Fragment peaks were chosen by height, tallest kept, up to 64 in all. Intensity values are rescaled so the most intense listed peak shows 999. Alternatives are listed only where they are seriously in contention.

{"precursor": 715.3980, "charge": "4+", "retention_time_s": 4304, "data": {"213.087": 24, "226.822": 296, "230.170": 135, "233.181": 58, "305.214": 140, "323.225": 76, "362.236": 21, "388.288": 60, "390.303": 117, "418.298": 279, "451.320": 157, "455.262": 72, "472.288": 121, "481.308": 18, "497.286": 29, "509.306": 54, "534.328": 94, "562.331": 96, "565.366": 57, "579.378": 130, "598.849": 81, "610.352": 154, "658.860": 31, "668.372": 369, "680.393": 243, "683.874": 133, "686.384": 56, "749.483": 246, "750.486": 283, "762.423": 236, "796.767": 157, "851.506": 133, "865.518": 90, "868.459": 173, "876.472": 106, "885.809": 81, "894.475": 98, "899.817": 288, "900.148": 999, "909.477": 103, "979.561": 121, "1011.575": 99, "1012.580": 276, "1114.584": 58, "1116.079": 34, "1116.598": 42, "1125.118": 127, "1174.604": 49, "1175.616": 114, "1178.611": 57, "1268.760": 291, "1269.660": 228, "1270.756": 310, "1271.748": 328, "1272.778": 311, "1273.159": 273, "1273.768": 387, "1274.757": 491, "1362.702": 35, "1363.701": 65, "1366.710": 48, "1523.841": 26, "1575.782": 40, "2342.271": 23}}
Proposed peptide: [TMTpro]-GFTPLFRPDTPEEYK[TMTpro]PTVR, probability 0.90
Chemical formula: C120[13C]14H206N28[15N]4O36
Theoretical neutral mass: 2857.5624 Da
Mass error: +0.2 ppm
Intensity explained: 18%
Bonds covered: 8 of 18
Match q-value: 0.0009
Measured neutral mass: 2857.563 Da
Order not shown by the fragments: P4-R7, P8-D9, T10-E12, Y14-K15, P16-R19
Explained peaks: [(472.288, "y4"), (534.328, "y6++"), (598.849, "y7++"), (1523.841, "y10"), (762.423, "y10++"), (868.459, "y12++"), (1125.118, "y16++"), (362.236, "b1"), (509.306, "b2"), (610.352, "b3"), (562.331, "b7++"), (668.372, "b9++"), (455.262, "y4-NH3"), (1116.598, "y16-NH3++"), (481.308, "a2"), (305.214, "intact tag")]

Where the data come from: Digest: trypsin. Instrument of acquisition: Orbitrap Fusion Lumos.